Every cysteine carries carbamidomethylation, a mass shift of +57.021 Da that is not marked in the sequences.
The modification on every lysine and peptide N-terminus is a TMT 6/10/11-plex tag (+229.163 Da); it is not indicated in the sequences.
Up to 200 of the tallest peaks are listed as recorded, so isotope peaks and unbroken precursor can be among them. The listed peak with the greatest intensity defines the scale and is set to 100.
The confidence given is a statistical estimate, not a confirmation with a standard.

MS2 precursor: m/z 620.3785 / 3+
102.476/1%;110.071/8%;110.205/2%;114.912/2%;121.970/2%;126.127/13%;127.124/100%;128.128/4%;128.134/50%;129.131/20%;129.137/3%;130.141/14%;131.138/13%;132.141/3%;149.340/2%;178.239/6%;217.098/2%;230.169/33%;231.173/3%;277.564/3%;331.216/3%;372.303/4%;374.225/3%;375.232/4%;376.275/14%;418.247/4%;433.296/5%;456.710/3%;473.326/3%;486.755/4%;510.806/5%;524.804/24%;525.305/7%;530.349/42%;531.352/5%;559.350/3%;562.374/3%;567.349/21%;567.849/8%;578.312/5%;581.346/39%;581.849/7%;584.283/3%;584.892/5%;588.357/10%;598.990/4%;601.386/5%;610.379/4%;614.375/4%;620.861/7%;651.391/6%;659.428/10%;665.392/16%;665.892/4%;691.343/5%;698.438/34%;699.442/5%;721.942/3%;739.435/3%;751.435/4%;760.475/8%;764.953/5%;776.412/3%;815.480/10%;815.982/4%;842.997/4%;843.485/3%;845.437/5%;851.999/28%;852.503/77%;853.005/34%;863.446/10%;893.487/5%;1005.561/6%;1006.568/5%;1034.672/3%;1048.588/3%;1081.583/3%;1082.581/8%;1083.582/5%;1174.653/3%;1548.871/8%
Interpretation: TSGSEKLPAPGK (99%)
Modifications: only the fixed ones; Formula: C74[13C]12H146N17[15N]3O24; Calculated mass: 1858.1132 Da; Precursor error: +0.2 ppm; Matched intensity: 56%; Bond coverage: 9 of 11; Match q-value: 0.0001; Source protein: Ladinin 1 (LAD1, A0ABI7W7V4); Protein's organism: Felis catus; Observed mass: 1858.114 Da
Explained peaks:
  376.28 y1
  433.30 y2
  530.35 y3
  601.39 y4
  698.44 y5
  584.89 y7++
  764.95 y11++
  331.22 b1
  418.25 b2
  691.34 b5
  524.80 b6++
  581.35 b7++
  665.39 b9++
  614.38 precursor-H2O+++
  230.17 intact tag
  126.13 reporter
  127.12 reporter
  128.13 reporter
  128.13 reporter
  129.13 reporter
  129.14 reporter
  130.14 reporter
  131.14 reporter
  132.14 reporter isotope
  231.17 intact tag isotope
  525.31 b6++ isotope
  531.35 y3 isotope
  581.85 b7++ isotope
  665.89 b9++ isotope
  699.44 y5 isotope

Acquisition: In terms of species, the sample is from Felis catus. Recorded for this sample: material: kidney cortex. Proteolysis was carried out with trypsin. The mass spectrometer used for acquisition was Orbitrap Fusion Lumos.